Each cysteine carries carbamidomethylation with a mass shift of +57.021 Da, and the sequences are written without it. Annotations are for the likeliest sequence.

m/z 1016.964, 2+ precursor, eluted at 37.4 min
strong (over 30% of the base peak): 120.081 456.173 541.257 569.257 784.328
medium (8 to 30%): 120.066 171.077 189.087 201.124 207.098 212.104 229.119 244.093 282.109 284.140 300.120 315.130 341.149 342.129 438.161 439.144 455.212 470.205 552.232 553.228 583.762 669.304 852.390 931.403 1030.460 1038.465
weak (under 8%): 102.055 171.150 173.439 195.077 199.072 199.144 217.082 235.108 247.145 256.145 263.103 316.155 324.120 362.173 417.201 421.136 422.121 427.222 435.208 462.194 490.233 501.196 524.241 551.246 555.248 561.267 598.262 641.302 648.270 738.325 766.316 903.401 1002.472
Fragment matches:
456.173: b4
569.257: b5
120.081: immonium F
342.129: internal PED
229.119: internal DI
470.205: internal PWGE
552.232: b5-NH3
207.098: y2
439.144: b4-NH3
189.087: y2-H2O
315.130: internal GEAG
120.066: y1
212.104: b2
201.124: internal DI-CO
455.212: internal PEDI
341.149: b3
1038.465: b9
852.390: b7
438.161: b4-H2O
284.140: internal PW
244.093: internal GAD
362.173: internal DFV
199.072: internal ES-H2O
171.150: internal VV-CO
247.145: internal FV
102.055: y1-H2O
235.108: internal DF-CO
217.082: internal ES
324.120: b3-NH3
263.103: internal DF
195.077: b2-NH3
598.262: internal PWGEAG
417.201: y4-H2O
199.144: internal VV
256.145: internal PW-CO
551.246: b5-H2O
435.208: y4
Sequence: NPEDIPWGEAGADFVVEST
Assignment confidence: confident, 99%
Mods: none
Elemental formula: C90H129N21O33
Calculated monoisotopic mass: 2031.9062 Da
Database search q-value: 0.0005

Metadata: Organism: Arabidopsis thaliana. The sample: strain: T87 cell line; material: cultured cells; genotype: stably expressing 3xFLAG-10xHis-NRPE1 and GFP; extract: anti-FLAG affinity purified Pol V complex; medium: JPL3 medium. The proteins were cleaved with trypsin. Mass spectrometer: Q Exactive. Fragmentation method: HCD.